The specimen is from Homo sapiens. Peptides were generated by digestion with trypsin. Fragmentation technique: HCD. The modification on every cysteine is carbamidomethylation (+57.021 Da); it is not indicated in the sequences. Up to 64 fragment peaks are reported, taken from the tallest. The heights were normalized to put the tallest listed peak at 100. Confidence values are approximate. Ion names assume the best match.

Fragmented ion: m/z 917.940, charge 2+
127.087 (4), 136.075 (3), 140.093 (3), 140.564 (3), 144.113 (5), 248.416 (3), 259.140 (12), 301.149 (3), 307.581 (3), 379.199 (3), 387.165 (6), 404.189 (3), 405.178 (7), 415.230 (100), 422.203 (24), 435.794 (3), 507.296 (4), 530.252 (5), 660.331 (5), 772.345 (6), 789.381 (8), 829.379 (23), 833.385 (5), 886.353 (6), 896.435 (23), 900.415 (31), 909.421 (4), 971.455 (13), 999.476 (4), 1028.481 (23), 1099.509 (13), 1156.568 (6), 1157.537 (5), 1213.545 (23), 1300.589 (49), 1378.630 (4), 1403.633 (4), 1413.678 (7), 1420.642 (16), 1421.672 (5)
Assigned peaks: y(4)+ (415.230), y(17)+ (1300.589), y(11)+ (900.415), b(3)+ (422.203), y(13)+ (1028.481), y(10)+ (829.379), y(16)+ (1213.545), b(17)+ (1420.642), y(12)+ (971.455), y(14)+ (1099.509), b(2)+ (259.140), b(8)-H2O+ (789.381), b(3)-NH3+ (405.178), y(18)+ (1413.678), y(5)+ (530.252), a(1)+ (144.113), prec-NH3++ (909.421), b(17)-NH3+ (1403.633), b(3)-H2O+ (404.189), y(3)-NH3+ (301.149), immonium Y (136.075)
First choice: (+43.01)-KSYLSGGAGAAGGGGADPGNK
How sure: 0.99
PTMs: carbamylation on the N-terminus | Chemical formula: C75H119N25O29 | Calculated mass: 1833.8606 Da | Bonds covered: 11 of 20 | Taxon: Homo sapiens